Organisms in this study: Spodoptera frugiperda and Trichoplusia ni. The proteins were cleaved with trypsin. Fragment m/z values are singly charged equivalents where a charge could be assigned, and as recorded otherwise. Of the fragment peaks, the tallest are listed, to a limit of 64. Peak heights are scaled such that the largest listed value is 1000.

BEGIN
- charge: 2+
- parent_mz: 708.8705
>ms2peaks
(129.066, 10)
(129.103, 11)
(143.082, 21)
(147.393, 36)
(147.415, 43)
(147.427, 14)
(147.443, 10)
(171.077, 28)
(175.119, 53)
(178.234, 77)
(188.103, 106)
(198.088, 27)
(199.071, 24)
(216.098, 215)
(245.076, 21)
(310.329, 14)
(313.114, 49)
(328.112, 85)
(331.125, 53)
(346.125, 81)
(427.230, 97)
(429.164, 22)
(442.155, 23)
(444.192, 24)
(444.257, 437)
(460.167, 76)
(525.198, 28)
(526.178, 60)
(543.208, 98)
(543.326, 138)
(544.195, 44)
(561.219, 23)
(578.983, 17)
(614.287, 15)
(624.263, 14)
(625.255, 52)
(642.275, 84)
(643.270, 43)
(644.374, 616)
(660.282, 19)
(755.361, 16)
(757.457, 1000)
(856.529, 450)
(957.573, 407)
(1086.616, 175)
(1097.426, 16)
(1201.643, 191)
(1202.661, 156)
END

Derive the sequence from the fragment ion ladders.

The 2+ precursor at m/z 708.8705 corresponds to a neutral mass of 1415.726 Da.

y ladder (C-terminus first), start = water + proton (19.018):
y1 175.119: +156.101 = R
y 444.257: +269.138 = a gap of unknown composition
y 543.326: +99.069 = V
y 644.374: +101.048 = T
y 757.457: +113.083 = L/I
y 856.529: +99.072 = V
y 957.573: +101.044 = T
y 1086.616: +129.043 = E
y 1201.643: +115.027 = D
Spacing between the final y ion and MH+: 215.09 = a gap, perhaps N + T, or Q + S

b ions, from the N-terminus, starting at a proton (1.007):
b2 216.098: +215.091 = a gap, perhaps N + T, or Q + S
b3 331.125: +115.027 = D
b4 460.167: +129.042 = E
b5 561.219: +101.052 = T
b6 660.282: +99.063 = V

The steps fix (215.091 Da)DETVLTV(269.138 Da)R, where a mass stands for residues that they leave open. L is written for L/I.

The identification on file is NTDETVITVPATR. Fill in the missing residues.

Gap 215.091 -> NT (215.091)
Gap 269.138 -> PAT (269.138)
Total: 1415.726 Da calculated, 1415.726 Da from the precursor.

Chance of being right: 99%
Assignments: 175.119 is y1+; 188.103 is a2+; 198.088 is b2-H2O+; 199.071 is b2-NH3+; 216.098 is b2+; 245.076 is internal DE; 313.114 is b3-H2O+; 328.112 is internal TDE-H2O; 331.125 is b3+; 346.125 is internal TDE; 427.230 is y4-NH3+; 442.155 is b4-H2O+; 444.257 is y4+; 460.167 is b4+; 543.208 is b5-H2O+; 543.326 is y5+; 561.219 is b5+; 642.275 is b6-H2O+; 644.374 is y6+; 660.282 is b6+; 755.361 is b7-H2O+; 757.457 is y7+; 856.529 is y8+; 957.573 is y9+; 1086.616 is y10+; 1201.643 is y11+